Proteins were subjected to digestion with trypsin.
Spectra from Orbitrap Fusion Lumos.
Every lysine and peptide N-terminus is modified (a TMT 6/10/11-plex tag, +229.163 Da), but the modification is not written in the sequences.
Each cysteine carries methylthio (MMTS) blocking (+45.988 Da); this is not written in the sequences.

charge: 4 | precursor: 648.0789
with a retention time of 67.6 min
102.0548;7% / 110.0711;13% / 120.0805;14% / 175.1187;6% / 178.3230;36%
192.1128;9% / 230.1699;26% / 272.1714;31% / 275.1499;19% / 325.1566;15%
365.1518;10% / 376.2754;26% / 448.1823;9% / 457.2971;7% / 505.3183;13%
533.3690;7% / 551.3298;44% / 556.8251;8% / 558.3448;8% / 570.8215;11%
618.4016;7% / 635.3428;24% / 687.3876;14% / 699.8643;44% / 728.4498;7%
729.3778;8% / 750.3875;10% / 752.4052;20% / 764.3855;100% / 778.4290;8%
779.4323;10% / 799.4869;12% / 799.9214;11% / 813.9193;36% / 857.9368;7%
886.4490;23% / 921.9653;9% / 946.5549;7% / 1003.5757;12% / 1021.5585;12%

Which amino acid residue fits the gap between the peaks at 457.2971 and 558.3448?
With a residue mass of 101.0477, threonine (T) matches the gap of 101.0477.

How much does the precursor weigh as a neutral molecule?
2588.286 Da; that is (m/z − 1.00728) times 4.

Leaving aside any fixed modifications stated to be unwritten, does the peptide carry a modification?
Yes, it is modified: phosphorylation on S19.

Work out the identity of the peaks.
175.1187 (y1); 272.1714 (y2); 325.1566 (y5²⁺); 457.2971 (b2); 558.3448 (b3); 728.4498 (b5); 799.4869 (b6); 946.5549 (b7); 1003.5757 (b8); 570.8215 (b9²⁺); 635.3428 (b10²⁺); 699.8643 (b11²⁺); 764.3855 (b12²⁺); 813.9193 (b13²⁺); 551.3298 (y5-H3PO4); 752.4052 (y7-H3PO4); 102.0548 (E immonium); 110.0711 (H immonium); 120.0805 (F immonium); 230.1699 (cleaved tag)

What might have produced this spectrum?
1. QVTLGAFGHEEEVISNPLS[Phospho]PR [confident]

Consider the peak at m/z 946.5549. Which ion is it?
m/z 946.5549 corresponds to b7, i.e. the first 7 residues (QVTLGAF), charge 1+.

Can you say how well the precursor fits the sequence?
Calculated m/z 648.0782 implies an error of +1.0 ppm.

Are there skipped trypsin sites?
No missed sites.